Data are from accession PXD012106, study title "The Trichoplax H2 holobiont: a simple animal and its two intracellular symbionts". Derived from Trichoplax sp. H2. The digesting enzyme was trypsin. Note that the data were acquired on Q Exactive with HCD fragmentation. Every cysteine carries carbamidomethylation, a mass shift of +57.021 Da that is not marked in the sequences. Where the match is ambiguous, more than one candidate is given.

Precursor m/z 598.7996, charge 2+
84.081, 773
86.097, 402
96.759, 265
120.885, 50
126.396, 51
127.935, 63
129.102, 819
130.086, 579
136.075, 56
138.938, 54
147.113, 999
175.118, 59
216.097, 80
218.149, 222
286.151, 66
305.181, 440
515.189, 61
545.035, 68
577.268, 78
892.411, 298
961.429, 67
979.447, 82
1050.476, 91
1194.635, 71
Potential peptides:
1. REYQLSDSAK (0.99)
PTMs: none
Molecular formula: C50H81N15O19
Calculated monoisotopic mass: 1195.5833 Da
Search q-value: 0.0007
Protein: Guanine nucleotide-binding protein subunit alpha (TRIADDRAFT_64258, B3S7R3)
Precursor neutral mass: 1195.585 Da
Residues the ladder does not order: R1-E2, Y3-Q4, L5-D7
Fragment annotation: 84.081: K-17 immonium; 86.097: L/I immonium; 129.102: y1-18; 130.086: y1-17; 136.075: Y immonium; 147.113: y1; 218.149: y2; 286.151: b2; 305.181: y3; 577.268: b4; 892.411: b7; 961.429: b8-18; 979.447: b8; 1050.476: b9